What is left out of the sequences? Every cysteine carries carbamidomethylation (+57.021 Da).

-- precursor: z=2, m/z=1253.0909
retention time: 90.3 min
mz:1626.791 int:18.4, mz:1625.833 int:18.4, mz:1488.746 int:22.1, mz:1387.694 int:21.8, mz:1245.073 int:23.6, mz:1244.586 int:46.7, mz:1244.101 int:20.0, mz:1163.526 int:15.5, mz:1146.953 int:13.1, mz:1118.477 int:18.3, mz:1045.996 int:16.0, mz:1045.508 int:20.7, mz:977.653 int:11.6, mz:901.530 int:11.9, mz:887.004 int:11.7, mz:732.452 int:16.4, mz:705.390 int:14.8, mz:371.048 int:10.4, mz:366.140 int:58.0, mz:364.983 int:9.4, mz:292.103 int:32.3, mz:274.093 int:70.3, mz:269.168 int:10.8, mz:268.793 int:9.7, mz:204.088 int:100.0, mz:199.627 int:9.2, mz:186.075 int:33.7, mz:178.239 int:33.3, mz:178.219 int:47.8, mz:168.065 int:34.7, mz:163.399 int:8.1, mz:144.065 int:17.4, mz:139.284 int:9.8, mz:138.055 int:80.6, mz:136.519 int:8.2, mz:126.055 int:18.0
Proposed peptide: NWDFMSVHTWGENPVGTWTLK
Confidence in the match: strong
Competing matches: none
Mods: none
Molecular formula: C116H161N29O32S
Mass error: +3.6 ppm
Order not shown by the fragments: N1-D3, F4-V7, W10-N13, P14-V15, G16-K21
Assignments: y6 at 705.390, y8 at 901.530, y12 at 1387.694, y13 at 1488.746, y14 at 1625.833, y18 2+ at 1045.508, b9 at 1118.477, precursor-H2O 2+ at 1244.101, precursor-NH3 2+ at 1244.586

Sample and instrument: Taxonomy: Mus musculus. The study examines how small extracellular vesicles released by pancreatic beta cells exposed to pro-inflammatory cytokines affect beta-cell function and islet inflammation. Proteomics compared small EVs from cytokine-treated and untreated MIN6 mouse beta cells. Recorded for this sample: strain: MIN6; material: small extracellular vesicles from beta cells. The sample was digested using trypsin. Acquisition details: instrument Orbitrap Fusion Lumos, fragmentation HCD.